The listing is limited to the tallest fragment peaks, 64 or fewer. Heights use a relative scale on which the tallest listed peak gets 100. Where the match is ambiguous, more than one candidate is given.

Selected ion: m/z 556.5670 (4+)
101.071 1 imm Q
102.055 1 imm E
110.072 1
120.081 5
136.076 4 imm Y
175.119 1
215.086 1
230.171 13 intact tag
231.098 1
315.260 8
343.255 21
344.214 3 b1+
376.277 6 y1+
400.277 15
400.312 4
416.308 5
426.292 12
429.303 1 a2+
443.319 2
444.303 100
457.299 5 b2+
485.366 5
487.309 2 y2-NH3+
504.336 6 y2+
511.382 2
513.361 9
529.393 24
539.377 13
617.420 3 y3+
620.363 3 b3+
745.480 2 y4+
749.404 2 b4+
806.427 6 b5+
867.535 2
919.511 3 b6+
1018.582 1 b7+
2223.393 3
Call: (tmt)-NLYEGLVMTEVQIQK(tmt) 99%
Mods: a TMT 6/10/11-plex tag on the N-terminus and a TMT 6/10/11-plex tag on K15
Intensity explained: 21%
Bond coverage: 11 of 14
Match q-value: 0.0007
Stretches of unproven order: M8-V11

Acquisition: The sample was prepared from Homo sapiens. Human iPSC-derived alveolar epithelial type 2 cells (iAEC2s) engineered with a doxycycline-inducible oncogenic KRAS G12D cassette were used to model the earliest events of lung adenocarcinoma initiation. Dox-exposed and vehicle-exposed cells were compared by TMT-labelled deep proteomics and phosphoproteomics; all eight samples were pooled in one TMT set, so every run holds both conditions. Sample details: strain: iPSC line with NKX2-1 GFP and SFTPC tdTomato reporters; material: iPSC-derived alveolar epithelial type 2 cells; genotype: doxycycline-inducible KRAS G12D in AAVS1; extract: whole proteome; tmt mix: doxycycline vs vehicle. Protein digestion was performed with trypsin. MS used: Q Exactive HF-X. Note that fragments of known charge are reported as if singly charged.